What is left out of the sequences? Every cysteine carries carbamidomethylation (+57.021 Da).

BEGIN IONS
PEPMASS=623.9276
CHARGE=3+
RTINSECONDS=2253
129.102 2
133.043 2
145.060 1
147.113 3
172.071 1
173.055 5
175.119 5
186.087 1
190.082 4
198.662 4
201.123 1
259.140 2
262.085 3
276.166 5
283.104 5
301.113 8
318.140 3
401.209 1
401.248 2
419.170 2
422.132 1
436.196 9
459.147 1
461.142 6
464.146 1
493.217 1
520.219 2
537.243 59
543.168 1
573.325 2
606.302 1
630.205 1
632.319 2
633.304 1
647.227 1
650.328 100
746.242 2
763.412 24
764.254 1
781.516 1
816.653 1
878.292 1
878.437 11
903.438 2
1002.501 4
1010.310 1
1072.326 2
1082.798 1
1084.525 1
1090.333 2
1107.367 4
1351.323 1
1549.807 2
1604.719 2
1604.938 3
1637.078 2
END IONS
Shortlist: {"DGQCSTDNNDIITCTR": 0.99}
Modifications: only the fixed ones
Molecular formula: C70H116N24O32S2
Calculated mass: 1868.7629 Da
Share of listed intensity explained: 83%
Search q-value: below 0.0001
Measured neutral mass: 1868.761 Da
Labelled peaks:
650.33	y5
537.24	y4
763.41	y6
878.44	y7
436.20	y3
301.11	b3
461.14	b4
283.10	b3-H2O
175.12	y1
276.17	y2
173.06	b2
1107.37	b10
262.09	int(TC)
133.04	immonium C(cam)
1090.33	b10-NH3
632.32	y5-H2O
419.17	y3-NH3
259.14	y2-NH3
520.22	y4-NH3
746.24	b7-H2O
464.15	int(CSTD)
878.29	b8
764.25	b7
186.09	int(GQ)
459.15	int(DNND)
145.06	a2
633.30	y5-NH3

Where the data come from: Material from Schistosoma mansoni was analysed. Conditions of this sample: material: esophageal fragment of adult worm; time: adult, 45 days after mouse infection. Digestion was done with trypsin. Instrument used: Q Exactive HF.